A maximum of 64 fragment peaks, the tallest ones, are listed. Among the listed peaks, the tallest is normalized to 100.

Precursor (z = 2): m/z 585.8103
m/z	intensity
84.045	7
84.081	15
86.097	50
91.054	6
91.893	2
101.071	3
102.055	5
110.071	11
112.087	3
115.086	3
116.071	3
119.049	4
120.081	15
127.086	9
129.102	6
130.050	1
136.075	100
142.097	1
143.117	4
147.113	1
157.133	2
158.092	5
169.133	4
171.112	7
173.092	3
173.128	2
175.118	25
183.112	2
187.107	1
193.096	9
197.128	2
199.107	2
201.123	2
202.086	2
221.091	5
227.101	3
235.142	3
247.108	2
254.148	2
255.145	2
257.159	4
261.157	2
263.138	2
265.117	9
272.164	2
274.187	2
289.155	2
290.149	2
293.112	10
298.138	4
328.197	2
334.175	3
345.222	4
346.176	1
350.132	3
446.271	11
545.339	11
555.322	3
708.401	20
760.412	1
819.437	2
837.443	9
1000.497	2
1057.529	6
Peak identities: 84.045 is imm(E-H2O), 86.097 is imm(L/I), 102.055 is imm(E), 112.087 is imm(R-NH3), 136.075 is imm(Y), 143.117 is a2, 158.092 is y1-NH3, 171.112 is b2, 173.092 is TA internal, 173.128 is VT-CO internal, 175.118 is y1, 183.112 is VT-H2O internal, 193.096 is GY-CO internal, 201.123 is VT internal, 221.091 is GY internal, 235.142 is YV-CO internal, 257.159 is y2-NH3, 263.138 is YV internal, 265.117 is YE-CO internal, 274.187 is y2, 293.112 is YE internal, 328.197 is y3-NH3, 334.175 is b3, 345.222 is y3, 350.132 is GYE internal, 446.271 is y4, 545.339 is y5, 708.401 is y6, 819.437 is y7-H2O, 837.443 is y7, 1000.497 is y8, 1057.529 is y9
First choice: LGYEYVTAVR
Reliability: 99%
Chemical formula: C54H83N13O16 | Calculated monoisotopic mass: 1169.6081 Da | Intensity explained: 74% | Backbone bonds with an ion: 9 of 9 | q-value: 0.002 | Protein match: Serotransferrin (LOC102544452, A0ABM5CQ71) | Residues: 338-347 | Precursor neutral mass: 1169.606 Da

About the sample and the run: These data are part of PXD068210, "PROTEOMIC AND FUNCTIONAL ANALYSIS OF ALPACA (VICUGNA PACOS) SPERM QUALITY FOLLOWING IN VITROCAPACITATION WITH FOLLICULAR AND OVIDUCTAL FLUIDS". The sample was obtained from Vicugna pacos. Fluids centrifuged and filtered; 20 µg protein run into 10% SDS-PAGE, Coomassie stained, lane excised, reduced, alkylated, trypsin in-gel digested, Zip-Tip C18 desalted; nanoLC (EASY-nLC 1000) on Q Exactive, data-dependent MS/MS. Sample details: material: follicular fluid; time: preovulatory (7-9 mm follicles). Digestion of the proteins employed trypsin. Fragmentation: HCD; instrument: Q Exactive.